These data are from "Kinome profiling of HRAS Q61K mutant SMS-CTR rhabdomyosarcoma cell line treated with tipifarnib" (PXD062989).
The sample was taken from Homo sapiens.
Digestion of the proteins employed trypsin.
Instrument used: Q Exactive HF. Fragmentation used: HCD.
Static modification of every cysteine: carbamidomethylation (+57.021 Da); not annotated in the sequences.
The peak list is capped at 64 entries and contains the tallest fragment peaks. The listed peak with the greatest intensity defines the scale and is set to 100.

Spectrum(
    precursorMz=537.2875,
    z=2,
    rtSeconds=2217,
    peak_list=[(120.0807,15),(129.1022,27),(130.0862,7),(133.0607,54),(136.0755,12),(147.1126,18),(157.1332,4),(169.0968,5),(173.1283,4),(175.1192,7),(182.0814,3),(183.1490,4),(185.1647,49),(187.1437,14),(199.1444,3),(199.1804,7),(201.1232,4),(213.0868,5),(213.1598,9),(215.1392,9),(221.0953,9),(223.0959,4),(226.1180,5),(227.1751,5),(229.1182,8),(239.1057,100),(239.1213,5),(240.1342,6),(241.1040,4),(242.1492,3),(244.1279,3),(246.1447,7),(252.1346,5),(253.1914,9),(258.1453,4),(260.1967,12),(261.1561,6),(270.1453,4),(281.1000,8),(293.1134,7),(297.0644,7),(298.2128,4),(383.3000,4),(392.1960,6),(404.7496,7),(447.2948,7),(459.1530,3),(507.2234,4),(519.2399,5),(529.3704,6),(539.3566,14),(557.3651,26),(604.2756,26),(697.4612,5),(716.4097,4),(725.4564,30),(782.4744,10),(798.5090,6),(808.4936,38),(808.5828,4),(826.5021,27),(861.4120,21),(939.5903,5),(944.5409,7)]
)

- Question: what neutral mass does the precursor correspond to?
  1072.560 Da, where the mass equals 2 times (m/z − 1.00728).

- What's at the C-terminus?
  Residue: lysine (K).

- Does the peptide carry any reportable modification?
  None.

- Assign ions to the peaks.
  147.1126,y1
261.1561,y2
392.1960,y3
507.2234,y4
604.2756,y5
861.4120,y8
213.1598,b2
129.1022,y1-H2O
130.0862,y1-NH3
244.1279,y2-NH3
185.1647,a2

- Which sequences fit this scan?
  LVGSLPDMNK
Reliability: firm